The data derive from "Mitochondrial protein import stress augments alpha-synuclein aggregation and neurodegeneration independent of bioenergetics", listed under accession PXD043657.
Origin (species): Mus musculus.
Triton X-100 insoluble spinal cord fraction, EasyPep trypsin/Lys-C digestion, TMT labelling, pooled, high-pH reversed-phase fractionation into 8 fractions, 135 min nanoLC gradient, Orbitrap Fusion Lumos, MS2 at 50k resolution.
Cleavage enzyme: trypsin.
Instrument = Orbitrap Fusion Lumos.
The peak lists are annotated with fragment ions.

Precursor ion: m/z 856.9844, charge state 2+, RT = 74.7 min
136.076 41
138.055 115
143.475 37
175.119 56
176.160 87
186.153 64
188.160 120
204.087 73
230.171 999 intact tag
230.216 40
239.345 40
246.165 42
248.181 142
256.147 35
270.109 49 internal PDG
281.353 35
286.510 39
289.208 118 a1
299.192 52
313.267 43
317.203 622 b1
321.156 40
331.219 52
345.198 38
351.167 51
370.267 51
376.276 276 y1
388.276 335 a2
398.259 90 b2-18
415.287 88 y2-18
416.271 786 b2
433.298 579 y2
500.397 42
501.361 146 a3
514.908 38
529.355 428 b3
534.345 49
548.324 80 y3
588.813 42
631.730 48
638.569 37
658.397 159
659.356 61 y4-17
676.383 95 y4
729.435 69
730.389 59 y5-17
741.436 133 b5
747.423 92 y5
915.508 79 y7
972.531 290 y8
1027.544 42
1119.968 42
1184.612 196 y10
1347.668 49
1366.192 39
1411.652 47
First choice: [TMT6plex]-SVIPDGPAAQDGK[TMT6plex], probability 99%
Calculated mass: 1711.9510 Da; Bonds covered: 10 of 12; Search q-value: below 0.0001; Neutral mass: 1711.954 Da; Residues whose order the peaks leave open: P4-D5, P7-A8